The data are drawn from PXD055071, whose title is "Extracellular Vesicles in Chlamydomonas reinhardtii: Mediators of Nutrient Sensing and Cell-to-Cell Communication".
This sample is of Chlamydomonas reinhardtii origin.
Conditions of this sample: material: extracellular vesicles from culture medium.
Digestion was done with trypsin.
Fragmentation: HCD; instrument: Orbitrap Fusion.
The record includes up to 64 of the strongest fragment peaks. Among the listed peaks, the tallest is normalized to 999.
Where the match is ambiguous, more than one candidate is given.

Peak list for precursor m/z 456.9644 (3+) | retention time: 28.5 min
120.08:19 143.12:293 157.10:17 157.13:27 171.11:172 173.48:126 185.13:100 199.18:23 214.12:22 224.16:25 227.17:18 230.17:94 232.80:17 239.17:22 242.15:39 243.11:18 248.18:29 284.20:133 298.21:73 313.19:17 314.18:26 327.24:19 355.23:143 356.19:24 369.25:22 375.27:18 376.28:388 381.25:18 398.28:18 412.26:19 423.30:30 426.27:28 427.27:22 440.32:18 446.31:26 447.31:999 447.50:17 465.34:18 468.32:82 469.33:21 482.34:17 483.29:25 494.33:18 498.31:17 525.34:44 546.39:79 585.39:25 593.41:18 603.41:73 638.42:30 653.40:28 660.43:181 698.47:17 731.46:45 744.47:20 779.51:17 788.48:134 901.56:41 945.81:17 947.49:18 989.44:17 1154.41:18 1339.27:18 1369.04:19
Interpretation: AVLALLGAGGVAK[TMT6plex]
Chance of being right: 99%
Modifications: a TMT 6/10/11-plex tag on K13; Elemental formula: C60[13C]4H114N15[15N]O16; Error: +0.8 ppm; Explained intensity: 79%; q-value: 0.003; Measured neutral mass: 1367.871 Da
Fragment annotation: 143.12 -> a2 | 157.10 -> GV internal | 157.13 -> LA-CO internal | 171.11 -> b2 | 185.13 -> LA internal | 199.18 -> LL-CO internal | 214.12 -> GGV internal | 224.16 -> y2^2 | 227.17 -> LL internal | 230.17 -> intact tag | 242.15 -> LGA internal | 243.11 -> GAGG internal | 284.20 -> b3 | 298.21 -> LAL internal | 327.24 -> a4 | 355.23 -> b4 | 376.28 -> y1 | 440.32 -> a5 | 447.31 -> y2 | 468.32 -> b5 | 546.39 -> y3 | 585.39 -> y4-H2O | 603.41 -> y4 | 638.42 -> b7 | 660.43 -> y5 | 731.46 -> y6 | 788.48 -> y7 | 901.56 -> y8